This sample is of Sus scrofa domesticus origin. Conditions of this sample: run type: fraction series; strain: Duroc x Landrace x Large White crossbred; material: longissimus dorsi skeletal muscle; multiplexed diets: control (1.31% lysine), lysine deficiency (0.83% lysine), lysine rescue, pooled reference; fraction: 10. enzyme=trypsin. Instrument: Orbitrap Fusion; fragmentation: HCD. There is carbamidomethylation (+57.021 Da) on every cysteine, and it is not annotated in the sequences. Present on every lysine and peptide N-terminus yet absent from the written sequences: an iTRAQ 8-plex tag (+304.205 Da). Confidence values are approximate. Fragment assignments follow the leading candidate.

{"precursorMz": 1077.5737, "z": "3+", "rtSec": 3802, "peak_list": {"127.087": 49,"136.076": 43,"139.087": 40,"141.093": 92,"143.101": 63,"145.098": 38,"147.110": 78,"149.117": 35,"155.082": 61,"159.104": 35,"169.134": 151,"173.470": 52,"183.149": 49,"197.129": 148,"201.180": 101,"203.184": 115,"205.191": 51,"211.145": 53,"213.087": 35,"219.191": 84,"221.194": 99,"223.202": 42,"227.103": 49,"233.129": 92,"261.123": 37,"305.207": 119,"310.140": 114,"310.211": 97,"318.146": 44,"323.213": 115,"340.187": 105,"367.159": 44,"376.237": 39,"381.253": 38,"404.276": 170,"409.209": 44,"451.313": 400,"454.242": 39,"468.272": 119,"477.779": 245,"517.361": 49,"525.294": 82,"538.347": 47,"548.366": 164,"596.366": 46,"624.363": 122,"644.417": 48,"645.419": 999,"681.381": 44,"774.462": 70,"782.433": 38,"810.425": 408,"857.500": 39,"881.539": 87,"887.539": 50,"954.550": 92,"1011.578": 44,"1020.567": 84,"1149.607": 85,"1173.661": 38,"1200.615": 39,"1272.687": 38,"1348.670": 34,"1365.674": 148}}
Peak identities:
mz,ion
127.087,internal GP-CO
136.076,imm(Y)
155.082,internal GP
169.134,internal PV-CO
183.149,internal PL-CO
197.129,internal PV
211.145,internal PL
213.087,internal DP
227.103,internal EP
233.129,internal PY-CO
261.123,internal PY
310.140,internal PPD
310.211,internal PVL
323.213,y3 2+
340.187,internal EPL
367.159,internal GPPD
451.313,y1
468.272,b1
477.779,y6 2+
525.294,b2
548.366,y2
596.366,a3
624.363,b3
645.419,y3
681.381,b4
782.433,a5
810.425,b5
857.500,y5
954.550,y6
1011.578,y7
1020.567,b7
1149.607,b8
1365.674,b10
ID: YGVGEPLESEPVLAVDPYGPPDPPK
Certainty: very high, 99%
Calculated monoisotopic mass: 3229.7008 Da
Mass error: -0.5 ppm
Bond coverage: 14 of 24
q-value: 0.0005
Order taken from the database: P6-L7, S9-E10, P11-Y18, P21-D22